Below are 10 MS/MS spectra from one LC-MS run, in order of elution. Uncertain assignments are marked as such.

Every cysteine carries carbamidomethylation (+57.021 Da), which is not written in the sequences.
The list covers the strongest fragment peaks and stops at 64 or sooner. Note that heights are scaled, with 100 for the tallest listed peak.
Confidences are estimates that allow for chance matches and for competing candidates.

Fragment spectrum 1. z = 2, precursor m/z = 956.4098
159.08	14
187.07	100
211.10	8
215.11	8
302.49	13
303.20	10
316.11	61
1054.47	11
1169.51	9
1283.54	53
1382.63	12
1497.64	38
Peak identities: 187.07 [b2]; 316.11 [b3]; 1283.54 [y11]; 1497.64 [y13]; 159.08 [a2]; 1382.63 [y12]; 1054.47 [y9]; 303.20 [y3]; 1169.51 [y10]
Possible identities:
1) GEEVDVNDTEQYDN[Deamidated]GVK (0.90)
2) GEEVDVNDTEQ[Deamidated]YDNGVK (0.10)

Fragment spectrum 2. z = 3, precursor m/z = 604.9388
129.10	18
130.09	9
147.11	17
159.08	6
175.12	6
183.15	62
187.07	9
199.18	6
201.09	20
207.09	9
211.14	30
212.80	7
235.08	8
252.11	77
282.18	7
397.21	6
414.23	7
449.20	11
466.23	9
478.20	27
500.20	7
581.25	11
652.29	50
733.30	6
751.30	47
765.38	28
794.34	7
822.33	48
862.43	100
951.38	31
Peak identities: 862.43 [y7]; 252.11 [b2]; 183.15 [internal-PL-CO]; 652.29 [y5]; 822.33 [b8]; 751.30 [b7]; 951.38 [b9]; 211.14 [internal-PL]; 765.38 [y6]; 478.20 [b4]; 201.09 [internal-AE]; 129.10 [y1-H2O]; 147.11 [y1]; 581.25 [y4]; 449.20 [y3-NH3]; 466.23 [y3]; 187.07 [internal-DA]; 130.09 [y1-NH3]; 235.08 [b2-NH3]; 282.18 [internal-PLA]; 794.34 [a8]; 500.20 [internal-PETGD]; 397.21 [internal-PLAD]; 159.08 [internal-TG]
Possible identities:
1) HNPETGDAEPLADW[Trp->Kynurenin]EK (0.90)

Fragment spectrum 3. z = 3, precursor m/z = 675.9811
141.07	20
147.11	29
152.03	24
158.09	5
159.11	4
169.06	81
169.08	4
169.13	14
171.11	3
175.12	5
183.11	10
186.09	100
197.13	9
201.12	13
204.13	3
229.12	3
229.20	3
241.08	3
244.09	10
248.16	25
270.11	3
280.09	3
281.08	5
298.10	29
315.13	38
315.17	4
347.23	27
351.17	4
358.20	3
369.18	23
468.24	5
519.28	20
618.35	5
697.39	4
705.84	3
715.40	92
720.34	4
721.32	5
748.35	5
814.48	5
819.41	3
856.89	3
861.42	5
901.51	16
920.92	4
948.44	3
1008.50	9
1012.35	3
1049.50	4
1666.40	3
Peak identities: 186.09 [b2]; 715.40 [y7]; 169.06 [b2-NH3]; 315.13 [b3]; 147.11 [y1]; 298.10 [b3-NH3]; 347.23 [y3]; 248.16 [y2]; 369.18 [internal-PVGD]; 519.28 [y5]; 901.51 [y9]; 169.13 [internal-VP-CO]; 201.12 [internal-IS]; 183.11 [internal-IS-H2O]; 197.13 [internal-VP]; 618.35 [y6]; 158.09 [a2]; 814.48 [y8]; 468.24 [internal-PVGDV]; 920.92 [y18^2]; 697.39 [y7-H2O]; 705.84 [y14^2]; 1012.35 [b10]; 229.12 [internal-EV]; 358.20 [y7^2]
Possible identities:
1) GQEVSDTGEAISVPVGDVTK with a calcium ion in place of two protons (+37.947 Da) (unlocalised) (0.90)

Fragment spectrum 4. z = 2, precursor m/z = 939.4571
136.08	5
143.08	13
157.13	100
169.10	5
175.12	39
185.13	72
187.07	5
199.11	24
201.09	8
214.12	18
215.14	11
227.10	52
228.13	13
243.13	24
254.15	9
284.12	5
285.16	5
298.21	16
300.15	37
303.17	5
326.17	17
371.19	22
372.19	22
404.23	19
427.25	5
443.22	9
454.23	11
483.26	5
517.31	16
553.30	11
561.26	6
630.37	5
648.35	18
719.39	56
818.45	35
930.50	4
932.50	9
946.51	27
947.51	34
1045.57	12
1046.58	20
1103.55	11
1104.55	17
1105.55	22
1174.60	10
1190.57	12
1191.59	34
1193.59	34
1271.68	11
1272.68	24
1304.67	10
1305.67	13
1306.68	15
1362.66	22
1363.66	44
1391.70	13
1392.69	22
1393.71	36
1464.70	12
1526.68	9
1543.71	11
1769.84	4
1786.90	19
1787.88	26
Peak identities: 1363.66 [y12 M+1]; 1787.88 [y17-H2O]; 1362.66 [y12]; 214.12 [b3]; 143.08 [b2]; 561.26 [y5]; 285.16 [b4]
Possible identities:
1) AAAAETPTDIFEVAGERE selected as M+1 (0.40)
2) anything else (0.60)

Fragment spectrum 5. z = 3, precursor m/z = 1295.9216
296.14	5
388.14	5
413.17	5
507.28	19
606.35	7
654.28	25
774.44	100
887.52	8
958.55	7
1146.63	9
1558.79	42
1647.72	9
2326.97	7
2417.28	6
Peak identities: 774.44 [y8]; 1558.79 [y16]; 654.28 [b6]; 507.28 [y5]; 1146.63 [y12]; 887.52 [y9]; 606.35 [y6]; 958.55 [y10]; 296.14 [b3]; 413.17 [internal-EPDA]; 388.14 [internal-EEE]
Possible identities:
1) SHAKDDPEYDEFLVEEEYEPDAETSAIPAVGTTTK selected as M+2 (0.90)

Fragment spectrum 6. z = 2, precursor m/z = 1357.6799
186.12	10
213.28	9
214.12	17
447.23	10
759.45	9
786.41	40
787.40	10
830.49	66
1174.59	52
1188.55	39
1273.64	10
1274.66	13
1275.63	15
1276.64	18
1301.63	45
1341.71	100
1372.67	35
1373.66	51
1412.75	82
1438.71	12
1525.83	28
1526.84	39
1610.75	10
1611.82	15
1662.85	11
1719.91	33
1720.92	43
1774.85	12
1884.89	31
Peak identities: 1341.71 [y13]; 1412.75 [y14]; 830.49 [y8]; 1301.63 [b13]; 1720.92 [y17 M+1]; 1188.55 [b12]; 1526.84 [y15 M+1]; 1372.67 [b14]; 1719.91 [y17]; 1525.83 [y15]; 1274.66 [y26-H2O^2]; 1273.64 [a13]; 759.45 [y7]
Possible identities:
1) FSGGTTGLCIGHIAPEAVDAGPIAFVR selected as M+1 (0.60)
2) anything else (0.40)

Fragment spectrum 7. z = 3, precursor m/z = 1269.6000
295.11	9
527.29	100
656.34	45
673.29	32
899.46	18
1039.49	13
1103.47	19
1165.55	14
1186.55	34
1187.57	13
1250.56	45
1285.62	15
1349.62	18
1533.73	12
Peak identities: 527.29 [y5]; 656.34 [y6]; 1250.56 [y11]; 1186.55 [y11-CH4SO]; 673.29 [b6]; 1103.47 [y10]; 1349.62 [y12]; 899.46 [b8]; 1285.62 [y12-CH4SO]; 1165.55 [b10]; 1533.73 [y14]
Possible identities:
1) TREGNDLIHEMEEAGVFDKTALVFGQM[Oxidation]DEPPGTR selected as M+1 (0.90)

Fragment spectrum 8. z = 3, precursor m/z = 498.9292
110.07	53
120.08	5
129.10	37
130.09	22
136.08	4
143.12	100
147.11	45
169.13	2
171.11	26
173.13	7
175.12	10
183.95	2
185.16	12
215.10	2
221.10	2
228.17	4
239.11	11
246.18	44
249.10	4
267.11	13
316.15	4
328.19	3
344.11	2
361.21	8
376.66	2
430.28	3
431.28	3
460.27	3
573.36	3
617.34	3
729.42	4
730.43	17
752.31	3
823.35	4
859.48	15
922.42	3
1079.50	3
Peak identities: 143.12 [a2]; 147.11 [y1]; 246.18 [y2]; 129.10 [y1-H2O]; 171.11 [b2]; 130.09 [y1-NH3]; 361.21 [y3]; 228.17 [y2-H2O]; 823.35 [b8]; 460.27 [y4]; 573.36 [y5]; 922.42 [b9]; 328.19 [internal-LVD]; 752.31 [b7]; 215.10 [internal-VD]
Possible identities:
1) AVISDIDAVLVDVK and a calcium ion in place of two protons (+37.947 Da), position not fixed by the fragments (0.90)

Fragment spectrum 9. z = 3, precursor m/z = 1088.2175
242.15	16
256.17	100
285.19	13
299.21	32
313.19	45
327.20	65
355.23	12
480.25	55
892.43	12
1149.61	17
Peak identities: 256.17 [b3]; 327.20 [b4]; 480.25 [y4]; 313.19 [internal-AAAV]; 299.21 [a4]; 1149.61 [y10]; 242.15 [internal-AAV]; 892.43 [y8]
Possible identities:
1) IAAAVGDTGIDVLANNAGGIFGDRTPTVDGFEK selected as M+1 (0.40)
2) IAAAVGDTGIDVLAN[Deamidated]NAGGIFGDRTPTVDGFEK (0.10)
3) IAAAVGDTGIDVLANN[Deamidated]AGGIFGDRTPTVDGFEK (0.10)
4) anything else (0.40)

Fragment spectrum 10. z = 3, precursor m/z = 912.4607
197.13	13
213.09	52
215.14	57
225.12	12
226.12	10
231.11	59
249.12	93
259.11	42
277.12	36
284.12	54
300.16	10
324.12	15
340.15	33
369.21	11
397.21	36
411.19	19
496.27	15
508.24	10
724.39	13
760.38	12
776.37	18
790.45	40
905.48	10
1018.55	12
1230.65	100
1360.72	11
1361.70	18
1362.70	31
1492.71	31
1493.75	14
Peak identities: 1230.65 [y11]; 249.12 [a2]; 213.09 [internal-PD]; 259.11 [b2-H2O]; 790.45 [y7]; 277.12 [b2]; 1362.70 [y12 M+1]; 1492.71 [y13]; 1361.70 [y12]; 496.27 [internal-PDALV]; 1018.55 [y9]; 905.48 [y8]
Possible identities:
1) EFEPDALVLDIMMPDLDGMSVLKR selected as M+1 (0.70)
2) EFEPDALVLDIMMPDLDGM[Oxidation]AVLKR selected as M+1 (0.20)

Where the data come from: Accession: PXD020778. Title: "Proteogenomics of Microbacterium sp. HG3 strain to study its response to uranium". The sample analysed here came from Microbacterium sp. The study examines the proteome of Microbacterium sp. HG3 exposed to 10 µM uranyl nitrate compared with unexposed control cultures. Samples were taken 30 min, 4 h and 24 h after exposure, and spectra were searched against a protein database derived from the strain's complete genome. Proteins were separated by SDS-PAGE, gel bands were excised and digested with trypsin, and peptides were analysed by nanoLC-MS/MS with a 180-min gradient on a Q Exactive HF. The digesting enzyme was trypsin. Acquisition was done on Q Exactive HF.